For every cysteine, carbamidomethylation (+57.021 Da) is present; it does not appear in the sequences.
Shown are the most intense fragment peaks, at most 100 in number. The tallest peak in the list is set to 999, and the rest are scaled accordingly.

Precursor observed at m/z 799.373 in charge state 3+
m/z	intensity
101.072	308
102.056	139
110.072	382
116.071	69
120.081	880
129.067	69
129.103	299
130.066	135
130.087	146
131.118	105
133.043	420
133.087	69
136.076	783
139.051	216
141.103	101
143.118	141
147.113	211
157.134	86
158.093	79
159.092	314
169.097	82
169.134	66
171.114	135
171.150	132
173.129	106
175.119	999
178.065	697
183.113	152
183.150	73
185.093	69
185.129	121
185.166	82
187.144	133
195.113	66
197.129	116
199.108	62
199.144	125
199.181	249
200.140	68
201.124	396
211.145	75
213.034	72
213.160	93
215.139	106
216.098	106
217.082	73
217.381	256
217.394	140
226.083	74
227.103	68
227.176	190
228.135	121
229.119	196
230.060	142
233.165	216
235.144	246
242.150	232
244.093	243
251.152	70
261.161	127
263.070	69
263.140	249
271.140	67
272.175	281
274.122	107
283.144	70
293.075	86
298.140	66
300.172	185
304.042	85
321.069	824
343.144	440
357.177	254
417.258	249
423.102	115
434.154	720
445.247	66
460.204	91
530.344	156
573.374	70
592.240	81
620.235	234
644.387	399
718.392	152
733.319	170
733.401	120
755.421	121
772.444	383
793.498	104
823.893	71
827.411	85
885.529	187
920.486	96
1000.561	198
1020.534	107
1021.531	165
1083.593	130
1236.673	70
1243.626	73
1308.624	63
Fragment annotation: 175.119 y1 +R, 417.258 y2 +K[GG], 530.344 y3 +L, 644.387 y4 +N, 772.444 y5 +Q, 885.529 y6 +L, 1000.561 y7 +D, 321.069 b2 +CC, 434.154 b3 +L, 620.235 b4 +W, 733.319 b5 +I, 158.093 y1-NH3, 755.421 y5-NH3, 1083.593 y8-CH4SO, 1243.626 y9-CH4SO, 823.893 y12-NH3^2, 133.043 a1, 293.075 a2, 592.240 a4, 357.177 internal IQD, 423.102 internal CM[Oxidation]D, 460.204 internal CLW, 101.072 immonium Q, 159.092 immonium W
Rank 1: CCLWIQDLCM[Oxidation]DLQNLK[GG]R (confidence 0.99)
Molecular formula: C99H162N30O31S4
Explained intensity: 35%
Backbone bonds with an ion: 11 of 16
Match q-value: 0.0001
Protein match: Adenylosuccinate lyase (ADSL, P30566)
Observed mass: 2395.097 Da
Order not shown by the fragments: Q6-M10

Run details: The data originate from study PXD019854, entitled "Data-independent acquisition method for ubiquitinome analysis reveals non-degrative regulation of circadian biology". The biological source of the sample is Homo sapiens. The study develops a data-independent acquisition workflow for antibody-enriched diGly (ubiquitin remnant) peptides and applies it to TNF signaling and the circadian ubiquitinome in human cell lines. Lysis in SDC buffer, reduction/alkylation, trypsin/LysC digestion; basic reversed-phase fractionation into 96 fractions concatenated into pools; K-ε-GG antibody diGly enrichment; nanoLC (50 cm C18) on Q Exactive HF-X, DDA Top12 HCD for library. Conditions of this sample: strain: U2OS; material: cells; treatment: MG132 (proteasome inhibitor); dose: 10 µM; time: 4 h; medium: DMEM with 10% fetal bovine serum; extract: diGly (K-ε-GG) antibody enrichment; fraction: pool P1. The proteins underwent trypsin digestion. Precursors were fragmented using HCD.